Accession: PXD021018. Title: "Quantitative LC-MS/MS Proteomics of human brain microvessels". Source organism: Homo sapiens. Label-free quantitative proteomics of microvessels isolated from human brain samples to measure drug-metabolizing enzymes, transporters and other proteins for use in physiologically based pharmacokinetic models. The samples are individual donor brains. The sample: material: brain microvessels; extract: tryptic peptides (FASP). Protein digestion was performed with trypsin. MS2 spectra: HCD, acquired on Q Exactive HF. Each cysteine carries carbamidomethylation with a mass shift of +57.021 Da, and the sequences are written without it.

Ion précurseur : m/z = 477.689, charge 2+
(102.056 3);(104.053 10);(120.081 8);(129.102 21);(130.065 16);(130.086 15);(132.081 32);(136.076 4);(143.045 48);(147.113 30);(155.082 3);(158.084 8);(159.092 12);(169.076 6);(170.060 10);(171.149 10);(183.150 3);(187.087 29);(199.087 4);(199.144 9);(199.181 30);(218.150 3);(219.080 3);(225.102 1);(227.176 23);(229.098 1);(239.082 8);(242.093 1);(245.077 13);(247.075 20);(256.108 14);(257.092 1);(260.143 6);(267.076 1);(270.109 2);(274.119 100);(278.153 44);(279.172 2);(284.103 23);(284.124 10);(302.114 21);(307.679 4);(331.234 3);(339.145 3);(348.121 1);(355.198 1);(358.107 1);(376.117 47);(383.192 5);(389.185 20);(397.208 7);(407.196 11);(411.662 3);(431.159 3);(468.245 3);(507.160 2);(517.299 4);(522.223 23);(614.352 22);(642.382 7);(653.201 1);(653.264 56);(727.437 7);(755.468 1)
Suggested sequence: DWMDEMK (99%)
Share of listed intensity explained: 57%
Backbone bonds with an ion: 5 of 6
From protein: Spectrin beta chain, non-erythrocytic 1 (SPTBN1, Q01082)
Location: 542-548
Taxon: Homo sapiens
Peptide ends: one end was not made by the enzyme
Stretches of unproven order: D1-W2
Fragment annotation:
Imm-E: 102.056
Imm-M: 104.053
y1-H2O: 129.102
y1-NH3: 130.086
y1: 147.113
Imm-W: 159.092
int MD-CO: 219.080
int DE: 245.077
int MD: 247.075
y2-H2O: 260.143
a2: 274.119
y2: 278.153
b2-H2O: 284.103
b2: 302.114
int MDE-H2O: 358.107
int MDE: 376.117
y3-H2O: 389.185
y3: 407.196
y6-NH3^2+: 411.662
int MDEM: 507.160
y4: 522.223
y5: 653.264